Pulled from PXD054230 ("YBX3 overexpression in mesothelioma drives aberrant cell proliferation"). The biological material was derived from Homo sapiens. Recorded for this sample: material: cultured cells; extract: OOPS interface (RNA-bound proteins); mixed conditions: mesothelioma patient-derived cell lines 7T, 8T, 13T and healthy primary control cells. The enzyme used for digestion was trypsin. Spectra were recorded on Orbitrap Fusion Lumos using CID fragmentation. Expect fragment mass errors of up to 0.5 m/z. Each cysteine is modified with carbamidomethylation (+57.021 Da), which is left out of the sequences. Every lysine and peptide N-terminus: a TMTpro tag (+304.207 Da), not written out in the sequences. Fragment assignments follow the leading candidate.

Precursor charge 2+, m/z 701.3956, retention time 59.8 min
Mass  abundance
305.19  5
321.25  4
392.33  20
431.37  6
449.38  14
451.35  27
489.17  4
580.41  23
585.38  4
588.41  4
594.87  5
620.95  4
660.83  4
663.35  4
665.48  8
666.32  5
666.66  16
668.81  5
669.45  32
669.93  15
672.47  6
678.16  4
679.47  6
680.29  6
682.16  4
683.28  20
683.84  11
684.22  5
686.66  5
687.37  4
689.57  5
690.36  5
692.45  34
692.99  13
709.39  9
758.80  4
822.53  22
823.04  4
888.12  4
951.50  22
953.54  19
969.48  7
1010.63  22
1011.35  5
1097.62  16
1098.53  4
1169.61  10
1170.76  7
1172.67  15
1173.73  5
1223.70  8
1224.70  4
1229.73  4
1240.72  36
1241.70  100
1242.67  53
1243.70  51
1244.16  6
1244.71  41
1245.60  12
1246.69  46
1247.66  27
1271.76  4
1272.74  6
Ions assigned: 451.35 y1; 580.41 y2; 709.39 y3; 953.54 y5; 1010.63 y6; 392.33 b1; 449.38 b2; 822.53 b5; 951.50 b6; 431.37 b2-H2O; 665.48 a4; 692.45 p-H2O++
Possible sequences:
  SGPFEEK (almost certain, 98%)
Error: -2.2 ppm | Share of listed intensity explained: 25% | Bond coverage: 5 of 6 | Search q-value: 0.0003 | Precursor neutral mass: 1400.777 Da